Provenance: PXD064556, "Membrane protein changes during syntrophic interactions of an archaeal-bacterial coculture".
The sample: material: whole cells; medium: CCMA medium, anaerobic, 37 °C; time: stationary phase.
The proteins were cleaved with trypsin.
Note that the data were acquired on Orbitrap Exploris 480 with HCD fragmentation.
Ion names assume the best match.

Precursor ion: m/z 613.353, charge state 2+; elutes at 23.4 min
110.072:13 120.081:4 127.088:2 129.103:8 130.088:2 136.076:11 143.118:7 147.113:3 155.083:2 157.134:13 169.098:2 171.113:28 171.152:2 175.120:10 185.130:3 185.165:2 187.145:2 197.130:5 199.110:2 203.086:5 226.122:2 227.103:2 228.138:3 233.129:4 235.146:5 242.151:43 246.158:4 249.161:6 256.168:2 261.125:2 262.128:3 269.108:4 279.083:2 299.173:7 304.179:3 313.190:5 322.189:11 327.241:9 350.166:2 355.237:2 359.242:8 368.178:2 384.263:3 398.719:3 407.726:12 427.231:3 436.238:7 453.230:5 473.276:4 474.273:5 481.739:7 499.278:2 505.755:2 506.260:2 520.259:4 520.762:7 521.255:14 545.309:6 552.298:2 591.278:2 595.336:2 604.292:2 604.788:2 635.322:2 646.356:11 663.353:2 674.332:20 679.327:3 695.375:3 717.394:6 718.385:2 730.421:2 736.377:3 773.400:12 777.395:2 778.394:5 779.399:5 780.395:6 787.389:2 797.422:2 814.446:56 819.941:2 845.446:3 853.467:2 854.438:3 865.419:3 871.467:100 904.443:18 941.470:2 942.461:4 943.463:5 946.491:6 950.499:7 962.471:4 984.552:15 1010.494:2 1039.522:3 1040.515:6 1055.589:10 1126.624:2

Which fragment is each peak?
175.120 [y1 +R]; 359.242 [y3 +AL]; 474.273 [y4 +D]; 545.309 [y5 +A]; 646.356 [y6 +T]; 717.394 [y7 +A]; 814.446 [y8 +P]; 407.726 [y8²⁺]; 871.467 [y9 +G]; 436.238 [y9²⁺]; 984.552 [y10 +I]; 1055.589 [y11 +A]; 1126.624 [y12 +A]; 171.113 [b2 +VA]; 242.151 [b3 +A]; 355.237 [b4 +I]; 797.422 [y8-NH3]; 398.719 [y8-H2O²⁺]; 854.438 [y9-NH3]; 427.231 [y9-H2O²⁺]; 143.118 [a2]; 327.241 [a4]; 127.088 [int. GP-CO]; 155.083 [int. GP]; 157.134 [int. AI-CO]; 169.098 [int. PA]; 185.130 [int. AI]; 226.122 [int. GPA]; 256.168 [int. AAI]; 313.190 [int. AAIG]

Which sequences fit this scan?
1. VAAIGPATADALR [99%]